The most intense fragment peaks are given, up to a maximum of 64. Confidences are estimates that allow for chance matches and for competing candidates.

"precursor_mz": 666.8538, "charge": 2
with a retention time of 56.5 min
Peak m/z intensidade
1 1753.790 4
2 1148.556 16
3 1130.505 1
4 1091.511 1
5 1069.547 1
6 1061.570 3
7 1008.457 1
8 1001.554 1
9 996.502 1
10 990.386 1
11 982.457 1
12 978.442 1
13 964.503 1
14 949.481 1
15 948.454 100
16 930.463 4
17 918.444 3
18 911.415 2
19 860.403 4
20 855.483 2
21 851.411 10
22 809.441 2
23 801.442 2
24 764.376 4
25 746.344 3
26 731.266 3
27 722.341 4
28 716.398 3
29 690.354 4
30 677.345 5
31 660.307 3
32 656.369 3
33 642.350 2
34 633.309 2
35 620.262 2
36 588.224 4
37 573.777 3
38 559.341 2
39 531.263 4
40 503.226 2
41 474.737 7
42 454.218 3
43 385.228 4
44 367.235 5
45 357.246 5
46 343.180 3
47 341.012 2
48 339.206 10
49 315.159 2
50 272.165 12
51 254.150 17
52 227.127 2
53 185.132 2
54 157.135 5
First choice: AISLPSSPQNYR - 0.99
Modifications: none
Monoisotopic mass: 1331.6834 Da
Mass error: +7.3 ppm
Matched intensity: 59%
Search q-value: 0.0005
Observed mass: 1331.693 Da
What each peak is: 677.345 is y5; 764.376 is y6; 851.411 is y7; 948.454 is y8; 474.737 is y8²⁺; 185.132 is b2; 272.165 is b3; 656.369 is b7; 930.463 is y8-H2O; 254.150 is b3-H2O; 367.235 is b4-H2O; 157.135 is a2

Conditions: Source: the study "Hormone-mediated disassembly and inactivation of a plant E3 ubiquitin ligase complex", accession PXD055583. The sample originates from Arabidopsis thaliana. The study asks how the hormone abscisic acid (ABA) stabilizes its receptor PYL8 by affecting the assembly of CRL4-CDDD E3 ubiquitin ligase complexes and their association with the COP9 signalosome (CSN) in Arabidopsis. Proteomic analysis was used to identify proteins associated with these complexes. The proteins were cleaved with trypsin. Mass spectrometer used: TripleTOF 5600.